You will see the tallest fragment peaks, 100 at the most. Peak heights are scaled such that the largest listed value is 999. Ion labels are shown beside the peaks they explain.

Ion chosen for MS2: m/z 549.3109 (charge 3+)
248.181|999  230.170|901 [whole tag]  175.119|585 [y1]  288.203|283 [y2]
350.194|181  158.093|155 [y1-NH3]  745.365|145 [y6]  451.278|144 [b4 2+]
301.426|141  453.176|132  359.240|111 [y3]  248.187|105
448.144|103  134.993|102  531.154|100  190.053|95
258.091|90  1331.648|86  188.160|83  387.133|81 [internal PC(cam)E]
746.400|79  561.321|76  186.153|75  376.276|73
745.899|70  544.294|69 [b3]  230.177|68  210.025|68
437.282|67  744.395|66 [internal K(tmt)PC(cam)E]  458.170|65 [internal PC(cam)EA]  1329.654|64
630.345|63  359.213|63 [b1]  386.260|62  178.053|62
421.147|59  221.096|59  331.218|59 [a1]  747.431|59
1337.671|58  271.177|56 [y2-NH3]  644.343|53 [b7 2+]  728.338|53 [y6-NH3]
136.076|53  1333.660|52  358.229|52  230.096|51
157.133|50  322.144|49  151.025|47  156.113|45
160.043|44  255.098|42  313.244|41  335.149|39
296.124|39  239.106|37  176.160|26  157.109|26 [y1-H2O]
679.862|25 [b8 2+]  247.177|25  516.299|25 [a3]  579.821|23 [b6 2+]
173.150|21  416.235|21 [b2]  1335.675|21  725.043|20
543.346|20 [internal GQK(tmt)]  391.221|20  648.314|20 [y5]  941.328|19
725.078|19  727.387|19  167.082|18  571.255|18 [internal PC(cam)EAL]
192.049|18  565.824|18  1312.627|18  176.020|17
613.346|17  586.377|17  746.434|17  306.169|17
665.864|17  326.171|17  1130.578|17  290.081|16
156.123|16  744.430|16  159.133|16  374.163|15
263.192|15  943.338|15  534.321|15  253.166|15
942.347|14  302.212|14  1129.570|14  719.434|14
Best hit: (tmt)-EGQK(tmt)PC(cam)EALR - 99%
Formula: C64[13C]8H122N18[15N]2O21S
Monoisotopic mass: 1644.9023 Da
Mass error: +5.2 ppm
Cleavages seen: 9 of 9
From protein: Calcium/calmodulin-dependent protein kinase kinase 2 (Camkk2, Q8C078)
Location: 28-37
Stretches of unproven order: none

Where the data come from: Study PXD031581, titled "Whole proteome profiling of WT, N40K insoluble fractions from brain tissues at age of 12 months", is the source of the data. Material from Mus musculus was analysed. Sample details: run type: fraction series; material: hippocampus; time: 12 months of age; extract: RIPA-insoluble fraction (8 M urea, 2% SDS); tmt mix: wild type and N40K transgenic; fraction: 35. Enzyme used for proteolysis: trypsin. These are HCD spectra acquired on Q Exactive HF.